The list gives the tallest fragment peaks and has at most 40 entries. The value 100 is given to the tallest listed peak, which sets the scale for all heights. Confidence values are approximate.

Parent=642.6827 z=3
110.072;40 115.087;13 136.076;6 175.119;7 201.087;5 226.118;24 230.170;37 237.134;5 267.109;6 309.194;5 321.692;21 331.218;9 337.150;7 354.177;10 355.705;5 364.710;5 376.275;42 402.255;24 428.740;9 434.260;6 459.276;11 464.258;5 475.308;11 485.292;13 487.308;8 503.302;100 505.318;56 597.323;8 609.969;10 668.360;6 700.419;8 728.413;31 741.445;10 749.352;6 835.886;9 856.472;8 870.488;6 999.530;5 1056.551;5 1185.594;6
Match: [TMT6plex]-TATPQQAQ[Deamidated]EVHEK[TMT6plex] - 0.99
PTMs: a TMT 6/10/11-plex tag on the N-terminus, deamidation on Q8 and a TMT 6/10/11-plex tag on K13 | Share of listed intensity explained: 81% | Bonds covered: 11 of 12 | Species: Homo sapiens | Residues whose order the peaks leave open: P4-Q5
What each peak is:
mz,ion
376.275,y1
505.318,y2
321.692,y3^2+
741.445,y4
870.488,y5
999.530,y6
331.218,b1
402.255,b2
503.302,b3
728.413,b5
856.472,b6
1056.551,b8
1185.594,b9
487.308,y2-H2O
485.292,b3-H2O
475.308,a3
700.419,a5
201.087,AQ[Deamidated] internal
226.118,PQ internal
237.134,VH internal
267.109,HE internal
354.177,PQQ internal
110.072,H immonium
230.170,whole tag

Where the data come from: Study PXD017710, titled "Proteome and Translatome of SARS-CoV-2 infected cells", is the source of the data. Origin (species): Homo sapiens. Sample details: run type: fraction series; material: cells; fraction: 2. Protease: trypsin. The measurements used Q Exactive HF as the mass spectrometer and HCD for fragmentation.